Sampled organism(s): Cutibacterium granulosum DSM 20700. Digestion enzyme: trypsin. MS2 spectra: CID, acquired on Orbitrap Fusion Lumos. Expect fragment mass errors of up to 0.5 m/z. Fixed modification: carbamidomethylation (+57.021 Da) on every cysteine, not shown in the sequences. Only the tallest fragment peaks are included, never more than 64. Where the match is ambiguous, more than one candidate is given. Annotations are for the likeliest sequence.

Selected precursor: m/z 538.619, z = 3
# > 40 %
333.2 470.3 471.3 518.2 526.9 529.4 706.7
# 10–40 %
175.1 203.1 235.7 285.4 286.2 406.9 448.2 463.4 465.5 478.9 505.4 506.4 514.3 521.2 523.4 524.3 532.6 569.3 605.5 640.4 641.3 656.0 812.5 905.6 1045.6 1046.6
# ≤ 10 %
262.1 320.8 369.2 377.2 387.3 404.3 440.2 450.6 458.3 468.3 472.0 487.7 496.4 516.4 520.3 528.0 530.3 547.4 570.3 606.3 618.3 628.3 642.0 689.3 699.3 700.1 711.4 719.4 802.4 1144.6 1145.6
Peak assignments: 470.3 [y4]; 706.7 [y13^2]; 333.2 [y3]; 605.5 [y11^2]; 569.3 [y5]; 532.6 [p-H2O^3]; 235.7 [y4^2]; 656.0 [y12^2]; 406.9 [y8^2]; 640.4 [y6]; 524.3 [b5-H2O]; 523.4 [b10^2]; 285.4 [y5^2]; 812.5 [y8]; 478.9 [b9-H2O^2]; 203.1 [b2]; 1045.6 [b10]; 514.3 [a5 or b10-H2O^2]; 175.1 [y1]; 1046.6 [b10+i]; 463.4 [y9^2]; 711.4 [y7]; 387.3 [b4-H2O]; 689.3 [b6]; 1144.6 [b11]; 262.1 [y2]; 570.3 [y5+i]; 802.4 [b7]; 377.2 [a4]; 487.7 [b9^2]; 320.8 [y6^2]; 1145.6 [b11+i]
Best hit: TTTTHFLTAAVHASR, probability 99%
Modifications: none | Elemental formula: C70H112N22O22 | Matched intensity: 55% | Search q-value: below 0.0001 | Protein's organism: Cutibacterium granulosum | Observed mass: 1612.835 Da | Residues the ladder does not order: H5-F6